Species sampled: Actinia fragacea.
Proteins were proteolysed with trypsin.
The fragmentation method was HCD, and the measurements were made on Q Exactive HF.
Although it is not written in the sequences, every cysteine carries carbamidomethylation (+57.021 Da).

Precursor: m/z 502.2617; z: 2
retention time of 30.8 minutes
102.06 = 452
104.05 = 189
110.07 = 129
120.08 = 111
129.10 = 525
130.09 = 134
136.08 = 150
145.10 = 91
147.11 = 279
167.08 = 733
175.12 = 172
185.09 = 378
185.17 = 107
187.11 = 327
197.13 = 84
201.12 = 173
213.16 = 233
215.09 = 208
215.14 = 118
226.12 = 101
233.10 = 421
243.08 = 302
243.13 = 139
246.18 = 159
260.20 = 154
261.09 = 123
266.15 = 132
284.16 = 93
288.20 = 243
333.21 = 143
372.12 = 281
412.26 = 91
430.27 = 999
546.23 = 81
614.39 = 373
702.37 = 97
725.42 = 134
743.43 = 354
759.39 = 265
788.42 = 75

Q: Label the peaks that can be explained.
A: 147.11 = y1 +K, 246.18 = y2 +V, 333.21 = y3 +S, 430.27 = y4 +P, 614.39 = y6 +LA, 743.43 = y7 +E, 261.09 = b2 +EM, 129.10 = y1-H2O, 130.09 = y1-NH3, 412.26 = y4-H2O, 725.42 = y7-H2O, 243.08 = b2-H2O, 372.12 = b3-H2O, 102.06 = a1, 233.10 = a2, 167.08 = PS-H2O internal, 185.09 = PS internal, 187.11 = SV internal, 215.14 = EL-CO internal, 243.13 = EL internal, 266.15 = PSV-H2O internal, 284.16 = PSV internal, 104.05 = immonium M

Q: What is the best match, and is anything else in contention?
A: EMELAPSVK
Conf.: 99%
Other possibilities: none in contention